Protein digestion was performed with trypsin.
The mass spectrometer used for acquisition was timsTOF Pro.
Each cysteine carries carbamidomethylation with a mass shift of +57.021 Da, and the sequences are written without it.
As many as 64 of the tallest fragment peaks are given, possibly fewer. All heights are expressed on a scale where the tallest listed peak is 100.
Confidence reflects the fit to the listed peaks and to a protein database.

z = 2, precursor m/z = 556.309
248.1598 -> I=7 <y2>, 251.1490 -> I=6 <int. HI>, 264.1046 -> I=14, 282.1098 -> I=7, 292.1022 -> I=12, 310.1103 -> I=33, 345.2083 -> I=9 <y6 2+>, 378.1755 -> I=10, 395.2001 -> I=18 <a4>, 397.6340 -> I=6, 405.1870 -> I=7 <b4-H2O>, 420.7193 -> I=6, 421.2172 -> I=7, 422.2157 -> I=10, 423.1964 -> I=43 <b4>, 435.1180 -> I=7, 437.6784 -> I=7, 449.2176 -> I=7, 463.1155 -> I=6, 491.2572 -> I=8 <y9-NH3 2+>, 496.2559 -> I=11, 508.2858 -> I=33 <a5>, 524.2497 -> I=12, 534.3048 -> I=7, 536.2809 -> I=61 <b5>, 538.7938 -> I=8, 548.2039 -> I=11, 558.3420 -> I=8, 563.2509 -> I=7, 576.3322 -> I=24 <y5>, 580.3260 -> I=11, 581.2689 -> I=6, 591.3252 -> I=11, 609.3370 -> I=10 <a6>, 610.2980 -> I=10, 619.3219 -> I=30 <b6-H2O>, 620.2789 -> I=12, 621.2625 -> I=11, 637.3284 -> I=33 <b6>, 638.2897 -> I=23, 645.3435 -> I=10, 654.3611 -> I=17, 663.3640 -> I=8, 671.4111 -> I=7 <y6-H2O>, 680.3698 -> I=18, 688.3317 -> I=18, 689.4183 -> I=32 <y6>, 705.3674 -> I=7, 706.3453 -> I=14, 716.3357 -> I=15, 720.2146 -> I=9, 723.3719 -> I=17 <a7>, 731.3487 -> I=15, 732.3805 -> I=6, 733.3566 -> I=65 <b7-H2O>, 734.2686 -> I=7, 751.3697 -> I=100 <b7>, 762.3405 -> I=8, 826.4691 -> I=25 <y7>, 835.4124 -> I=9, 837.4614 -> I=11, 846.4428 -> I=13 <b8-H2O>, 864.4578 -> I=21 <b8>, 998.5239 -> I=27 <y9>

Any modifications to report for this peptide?
No, nothing to report.

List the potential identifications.
1) LGDHITNLTK, fairly high
2) IGDHITNLTK, very low
The sequence fits with Ile and with Leu.

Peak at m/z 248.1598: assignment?
The peak at m/z 248.1598 is y2: the last 2 residues (TK), charge 1+.

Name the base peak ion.
m/z 751.3697 is assigned as b7, that is, the first 7 residues (LGDHITN), charge 1+.

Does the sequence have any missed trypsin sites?
None present.